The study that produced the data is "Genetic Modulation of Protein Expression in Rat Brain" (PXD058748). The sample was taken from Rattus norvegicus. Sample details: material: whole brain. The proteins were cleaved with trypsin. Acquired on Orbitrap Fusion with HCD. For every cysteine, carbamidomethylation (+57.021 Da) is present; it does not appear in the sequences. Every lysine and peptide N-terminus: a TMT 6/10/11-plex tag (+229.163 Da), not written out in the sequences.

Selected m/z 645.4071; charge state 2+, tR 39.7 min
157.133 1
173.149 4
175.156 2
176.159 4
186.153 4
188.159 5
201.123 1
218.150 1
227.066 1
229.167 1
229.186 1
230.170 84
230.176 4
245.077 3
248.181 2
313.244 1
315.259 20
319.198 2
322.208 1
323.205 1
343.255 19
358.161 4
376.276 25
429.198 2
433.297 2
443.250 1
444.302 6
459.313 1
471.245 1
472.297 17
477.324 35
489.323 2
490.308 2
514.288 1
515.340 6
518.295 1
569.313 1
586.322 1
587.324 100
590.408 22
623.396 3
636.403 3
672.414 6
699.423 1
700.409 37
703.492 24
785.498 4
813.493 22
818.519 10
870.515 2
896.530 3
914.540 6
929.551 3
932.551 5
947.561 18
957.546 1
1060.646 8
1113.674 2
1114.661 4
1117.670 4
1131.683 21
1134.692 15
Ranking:
* IEDIITK, probability 45%
* IEDLITK, probability 45%
* LEDLLTK, probability 5%
Measured neutral mass: 1288.800 Da
Explained peaks (first sequence):
internal ED-H2O 227.066
cleaved tag 230.170
internal ED 245.077
a1+ 315.259
b1+ 343.255
internal EDI 358.161
y1+ 376.276
internal DIIT 443.250
a2+ 444.302
y2-H2O+ 459.313
internal EDII 471.245
b2+ 472.297
y2+ 477.324
b3-H2O+ 569.313
b3+ 587.324
y3+ 590.408
p-H2O++ 636.403
a4+ 672.414
b4+ 700.409
y4+ 703.492
a5+ 785.498
b5+ 813.493
y5+ 818.519
b6-H2O+ 896.530
b6+ 914.540
y6-H2O+ 929.551
y6+ 947.561